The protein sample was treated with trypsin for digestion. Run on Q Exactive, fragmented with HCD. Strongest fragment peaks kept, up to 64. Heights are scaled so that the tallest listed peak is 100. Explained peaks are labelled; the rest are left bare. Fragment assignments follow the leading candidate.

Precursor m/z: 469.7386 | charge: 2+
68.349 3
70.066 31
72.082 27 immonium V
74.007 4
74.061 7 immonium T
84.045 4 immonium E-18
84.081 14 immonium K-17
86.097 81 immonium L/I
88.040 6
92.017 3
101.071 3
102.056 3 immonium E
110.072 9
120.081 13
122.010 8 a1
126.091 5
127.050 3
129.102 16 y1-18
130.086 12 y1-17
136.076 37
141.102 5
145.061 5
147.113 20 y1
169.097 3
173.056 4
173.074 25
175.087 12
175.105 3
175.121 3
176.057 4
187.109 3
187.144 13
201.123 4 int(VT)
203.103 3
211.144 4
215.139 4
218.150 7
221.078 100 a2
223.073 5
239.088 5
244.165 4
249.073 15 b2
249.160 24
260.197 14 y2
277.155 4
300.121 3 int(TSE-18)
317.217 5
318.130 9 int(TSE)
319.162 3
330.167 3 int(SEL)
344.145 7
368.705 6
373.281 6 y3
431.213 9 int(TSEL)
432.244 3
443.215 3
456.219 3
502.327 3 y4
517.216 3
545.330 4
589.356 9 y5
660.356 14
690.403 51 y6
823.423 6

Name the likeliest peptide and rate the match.
C[+45.9877]VTSELLK
Estimated confidence: 0.99
Probably mixed in: LYDIDVAK, 2+, precursor 468.76. Ions: 218.150 [y2], 277.155 [b2], 317.217 [y3], 432.244 [y4], 545.330 [y5], 660.356 [y6], 823.423 [y7]